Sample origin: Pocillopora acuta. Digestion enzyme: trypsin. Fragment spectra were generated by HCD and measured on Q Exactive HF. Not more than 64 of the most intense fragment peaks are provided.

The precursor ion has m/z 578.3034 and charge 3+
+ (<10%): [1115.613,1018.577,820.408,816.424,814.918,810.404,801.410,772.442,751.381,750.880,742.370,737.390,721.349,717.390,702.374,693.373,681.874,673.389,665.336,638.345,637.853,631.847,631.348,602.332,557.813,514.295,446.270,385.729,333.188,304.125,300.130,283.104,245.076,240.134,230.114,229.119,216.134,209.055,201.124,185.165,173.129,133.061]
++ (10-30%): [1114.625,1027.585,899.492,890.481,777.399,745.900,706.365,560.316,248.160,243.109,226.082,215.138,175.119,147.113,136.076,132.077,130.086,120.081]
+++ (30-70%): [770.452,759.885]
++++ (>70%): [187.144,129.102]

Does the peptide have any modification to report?
None to report.

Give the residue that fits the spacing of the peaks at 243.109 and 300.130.
The separation is 57.021, consistent with glycine (G) at residue mass 57.021.

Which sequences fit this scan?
{"NQGATFSKEPLNLTGR": "99%"}

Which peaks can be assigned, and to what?
- y1, 175.119
- y3, 333.188
- y4, 446.270
- y5, 560.316
- y6, 673.389
- y7, 770.452
- y7²⁺, 385.729
- y8, 899.492
- y9, 1027.585
- y9²⁺, 514.295
- y10, 1114.625
- y10²⁺, 557.813
- y11²⁺, 631.348
- y12²⁺, 681.874
- y13²⁺, 717.390
- y14²⁺, 745.900
- b2, 243.109
- b3, 300.130
- b14²⁺, 751.381
- y14-NH3²⁺, 737.390
- y15-NH3²⁺, 801.410
- b2-NH3, 226.082
- b3-NH3, 283.104
- b14-H2O²⁺, 742.370
- internal GAT, 230.114
- Imm-F, 120.081
- y11²⁺+i, 631.847

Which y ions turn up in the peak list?
y1, y3, y4, y5, y6, y7, y8, y9, y10, y11, y12, y13 and y14.

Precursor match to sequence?
The computed m/z is 578.3041; the error is therefore -1.2 ppm.

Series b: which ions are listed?
b2, b3 and b14.

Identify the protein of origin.
Large ribosomal subunit protein eL28 (pdam_00017410, A0A3M6V506, Pocillopora damicornis), residues 20 to 35 (not unique: other genes encoding it, 1).